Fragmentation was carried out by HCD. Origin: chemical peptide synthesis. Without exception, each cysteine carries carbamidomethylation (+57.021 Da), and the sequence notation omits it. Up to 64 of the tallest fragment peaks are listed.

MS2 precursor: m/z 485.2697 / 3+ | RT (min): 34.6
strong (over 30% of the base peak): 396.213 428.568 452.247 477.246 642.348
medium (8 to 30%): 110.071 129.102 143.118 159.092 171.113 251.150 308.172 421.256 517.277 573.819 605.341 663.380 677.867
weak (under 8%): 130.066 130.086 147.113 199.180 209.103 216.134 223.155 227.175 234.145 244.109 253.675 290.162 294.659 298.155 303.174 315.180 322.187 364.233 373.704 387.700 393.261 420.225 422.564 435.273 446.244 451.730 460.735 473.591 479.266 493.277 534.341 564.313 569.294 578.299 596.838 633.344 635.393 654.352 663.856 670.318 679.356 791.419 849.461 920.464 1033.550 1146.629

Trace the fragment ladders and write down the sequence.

The precursor at m/z 485.2697 with charge 3+ has a neutral mass of 1452.787 Da.

y series, C-terminal end first, starting from the mass of water plus a proton (19.018):
y1 147.113: +128.095 = K
y2 234.145: +87.032 = S
y3 420.225: +186.080 = W
y4 477.246: +57.021 = G
y5 605.341: +128.095 = K
y6 791.419: +186.078 = W
y7 920.464: +129.045 = E
y8 1033.550: +113.086 = L/I
y9 1146.629: +113.079 = L/I
MH+ - last y ion: 307.17 = a gap, left open

Beginning at a proton (1.007), read the b ions from the N-terminus:
b2 171.113: +170.106 = tentatively A + V, or G + L/I, order unknown
b3 308.172: +137.059 = H
b4 421.256: +113.084 = L/I
b5 534.341: +113.085 = L/I
b6 663.380: +129.039 = E
b7 849.461: +186.081 = W

What the steps support is <170.106>HLLEWKGWSK; they leave the rest open. I and L are not distinguished.

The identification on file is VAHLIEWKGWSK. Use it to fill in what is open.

170.106 = VA (calculated 170.106)
The peptide's calculated mass is 1452.788 Da.

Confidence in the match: high
Ions assigned: 110.07 imm H, 129.10 y1-18, 130.09 y1-17, 143.12 a2, 147.11 y1, 159.09 imm W, 171.11 b2, 199.18 int(LI-28), 209.10 int(AH), 216.13 y2-18, 223.16 int(HL-28), 227.18 int(LI), 234.15 y2, 244.11 int(GW), 251.15 int(HL), 290.16 b3-18, 294.66 y5-17^2+, 303.17 y5^2+, 308.17 b3, 315.18 int(WK), 322.19 int(AHL), 364.23 int(HLI), 387.70 y6-17^2+, 393.26 a4, 396.21 y6^2+, 420.23 y3, 421.26 b4, 428.57 y10^3+, 435.27 int(AHLI), 451.73 y7-18^2+, 452.25 y11^3+, 460.74 y7^2+, 477.25 y4, 479.27 p-18^3+, 493.28 int(HLIE), 517.28 y8^2+, 534.34 b5, 573.82 y9^2+, 605.34 y5, 633.34 y10-18^2+, 642.35 y10^2+, 654.35 b11^2+, 663.38 b6, 677.87 y11^2+, 791.42 y6, 849.46 b7, 920.46 y7, 1033.55 y8, 1146.63 y9